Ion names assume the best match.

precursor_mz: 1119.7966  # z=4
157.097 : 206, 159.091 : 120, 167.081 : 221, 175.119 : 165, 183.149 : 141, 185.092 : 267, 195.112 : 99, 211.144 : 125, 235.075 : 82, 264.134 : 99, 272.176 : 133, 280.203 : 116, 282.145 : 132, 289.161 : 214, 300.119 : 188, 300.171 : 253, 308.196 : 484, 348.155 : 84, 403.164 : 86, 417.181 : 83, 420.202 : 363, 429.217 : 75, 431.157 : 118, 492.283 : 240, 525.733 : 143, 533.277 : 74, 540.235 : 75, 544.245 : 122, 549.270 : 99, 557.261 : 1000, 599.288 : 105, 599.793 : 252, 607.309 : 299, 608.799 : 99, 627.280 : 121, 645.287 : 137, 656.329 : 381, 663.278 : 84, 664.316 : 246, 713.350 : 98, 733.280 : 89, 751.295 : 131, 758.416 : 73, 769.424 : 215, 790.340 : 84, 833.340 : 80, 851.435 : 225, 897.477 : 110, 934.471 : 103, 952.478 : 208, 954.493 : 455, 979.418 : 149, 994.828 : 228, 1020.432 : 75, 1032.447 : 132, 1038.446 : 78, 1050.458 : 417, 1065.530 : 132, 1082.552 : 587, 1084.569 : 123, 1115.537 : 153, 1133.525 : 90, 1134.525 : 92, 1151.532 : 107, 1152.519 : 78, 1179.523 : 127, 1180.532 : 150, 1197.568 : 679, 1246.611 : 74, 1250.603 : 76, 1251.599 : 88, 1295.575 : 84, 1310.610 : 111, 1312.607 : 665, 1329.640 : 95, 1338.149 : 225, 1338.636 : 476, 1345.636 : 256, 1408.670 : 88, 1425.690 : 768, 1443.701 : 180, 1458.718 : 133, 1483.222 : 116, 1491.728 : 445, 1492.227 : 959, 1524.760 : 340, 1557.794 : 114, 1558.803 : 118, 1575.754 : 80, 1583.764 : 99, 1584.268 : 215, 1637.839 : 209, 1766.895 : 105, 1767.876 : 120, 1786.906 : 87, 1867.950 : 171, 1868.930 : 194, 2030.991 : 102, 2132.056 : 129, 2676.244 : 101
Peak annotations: 175.119 = y1+; 289.161 = y2+; 420.202 = y3+; 557.261 = y4+; 656.329 = y5+; 769.424 = y6+; 897.477 = y7+; 954.493 = y8+; 1082.552 = y9+; 1197.568 = y10+; 599.288 = y10++; 1312.607 = y11+; 1425.690 = y12+; 713.350 = y12++; 1524.760 = y13+; 1637.839 = y14+; 1766.895 = y15+; 1867.950 = y16+; 934.471 = y16++; 2030.991 = y17+; 2132.056 = y18+; 1338.149 = y23++; 1491.728 = y26++; 994.828 = y26+++; 1583.764 = y28++; 300.171 = b2+; 429.217 = b3+; 663.278 = b5+; 979.418 = b8+; 1050.458 = b9+; 1310.610 = b11+; 540.235 = y4-NH3+; 1065.530 = y9-NH3+; 1295.575 = y11-NH3+; 1408.670 = y12-NH3+; 1329.640 = y23-NH3++; 1483.222 = y26-NH3++; 833.340 = b7-H2O+; 1032.447 = b9-H2O+; 1133.525 = b10-CH4SO+; 1179.523 = b10-H2O+; 1246.611 = b11-CH4SO+; 272.176 = a2+; 1115.537 = p-NH3++++; 157.097 = int(PS-CO); 167.081 = int(PS-H2O); 183.149 = int(LP-CO); 185.092 = int(PS); 195.112 = int(PP); 211.144 = int(LP); 235.075 = int(SM[Oxidation]); 264.134 = int(PSP-H2O); 282.145 = int(PSP); 300.119 = int(PSD); 308.196 = int(PPL); 403.164 = int(WES); 431.157 = int(PSDM); 492.283 = int(PSPPL); 544.245 = int(PSDML); 607.309 = int(PPLPSD); 645.287 = int(PSDMLT); 159.091 = Imm-W; 1134.525 = b10-CH4SO+ isotope; 1180.532 = b10-H2O+ isotope; 1492.227 = y26++ isotope; 1584.268 = y28++ isotope
Peptide matches:
1. LWESM[Oxidation]STQAFLPSPPLPSDMLTYTELVLDDQGQLVHMNR, 99%
Molecular formula: C198H307N49O63S3
Theoretical neutral mass: 4475.1487 Da
Mass error: +1.9 ppm
Bond coverage: 26 of 38
Measured neutral mass: 4475.157 Da
Stretches of unproven order: L1-W2, S4-M5, S6-Q8, F10-L11, P12-S13, P14-L16, P17-L21

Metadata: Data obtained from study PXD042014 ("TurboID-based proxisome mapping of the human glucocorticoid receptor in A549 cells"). The sample derives from Homo sapiens. The sample: strain: A549; material: cells; extract: streptavidin pull-down of biotinylated proteins. Peptides were generated by digestion with trypsin. Fragmentation by HCD; spectra measured on Q Exactive HF.